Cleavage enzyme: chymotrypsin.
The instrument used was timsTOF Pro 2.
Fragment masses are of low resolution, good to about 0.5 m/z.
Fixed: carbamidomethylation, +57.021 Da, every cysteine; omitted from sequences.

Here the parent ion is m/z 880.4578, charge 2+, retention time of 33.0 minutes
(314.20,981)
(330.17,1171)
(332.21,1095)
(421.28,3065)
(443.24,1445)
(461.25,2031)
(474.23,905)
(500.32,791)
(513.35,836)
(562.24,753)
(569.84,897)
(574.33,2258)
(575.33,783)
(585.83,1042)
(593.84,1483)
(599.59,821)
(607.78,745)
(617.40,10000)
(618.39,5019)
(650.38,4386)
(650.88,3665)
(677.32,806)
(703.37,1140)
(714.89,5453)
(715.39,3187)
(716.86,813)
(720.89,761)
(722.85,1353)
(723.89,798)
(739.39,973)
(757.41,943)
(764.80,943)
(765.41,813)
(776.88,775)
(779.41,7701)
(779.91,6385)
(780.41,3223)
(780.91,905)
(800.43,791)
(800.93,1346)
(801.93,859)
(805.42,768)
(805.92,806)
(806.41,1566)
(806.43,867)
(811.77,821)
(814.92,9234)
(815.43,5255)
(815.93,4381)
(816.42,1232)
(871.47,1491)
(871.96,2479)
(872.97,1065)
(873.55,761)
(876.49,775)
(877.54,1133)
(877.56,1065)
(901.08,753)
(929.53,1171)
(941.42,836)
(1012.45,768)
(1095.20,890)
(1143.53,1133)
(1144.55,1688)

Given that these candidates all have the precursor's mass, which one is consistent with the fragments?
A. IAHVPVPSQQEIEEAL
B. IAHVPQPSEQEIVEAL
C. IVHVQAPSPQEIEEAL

(A)
Series b and y, matched ions: 14 for A, 6 for B and 10 for C.

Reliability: 0.99
Identified fragments: 314.20 y3-H2O | 332.21 y3 | 421.28 b4 | 443.24 y4-H2O | 461.25 y4 | 500.32 b5-H2O | 574.33 y5 | 575.33 y5 isotope | 593.84 b11²⁺ | 617.40 b6 | 618.39 b6 isotope | 650.38 b12²⁺ | 703.37 y6 | 714.89 b13²⁺ | 779.41 b14²⁺ or y14-H2O²⁺ | 814.92 b15²⁺ or y15-H2O²⁺ | 871.47 p-H2O²⁺ | 929.53 b9 | 1143.53 y10